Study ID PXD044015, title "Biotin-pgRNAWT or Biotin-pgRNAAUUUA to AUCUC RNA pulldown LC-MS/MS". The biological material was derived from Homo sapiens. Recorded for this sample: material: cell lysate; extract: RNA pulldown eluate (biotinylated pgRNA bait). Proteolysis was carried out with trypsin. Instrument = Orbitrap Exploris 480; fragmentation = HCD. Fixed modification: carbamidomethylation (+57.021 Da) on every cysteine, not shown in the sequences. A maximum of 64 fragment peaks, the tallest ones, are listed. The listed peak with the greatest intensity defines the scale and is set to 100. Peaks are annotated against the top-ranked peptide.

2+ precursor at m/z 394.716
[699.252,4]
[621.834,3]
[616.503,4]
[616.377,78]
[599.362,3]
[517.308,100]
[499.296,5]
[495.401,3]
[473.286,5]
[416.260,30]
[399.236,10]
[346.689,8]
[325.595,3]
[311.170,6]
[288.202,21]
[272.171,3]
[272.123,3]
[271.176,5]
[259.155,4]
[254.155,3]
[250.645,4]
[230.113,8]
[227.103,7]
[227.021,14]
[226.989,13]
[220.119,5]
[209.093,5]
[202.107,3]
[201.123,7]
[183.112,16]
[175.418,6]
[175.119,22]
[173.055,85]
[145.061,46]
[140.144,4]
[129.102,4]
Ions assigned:
y1	175.119
y2	288.202
y4	517.308
y4²⁺	259.155
y5	616.377
b2	173.055
b3	272.123
y2-NH3	271.176
y4-H2O	499.296
y4-NH3²⁺	250.645
a2	145.061
internal-QT	230.113
Suggested sequence: GDVQTIR
How sure: fair, 65%
Other contenders: GDVTQIR [speculative, 25%]
The peaks leave doubt about the order of one residue pair.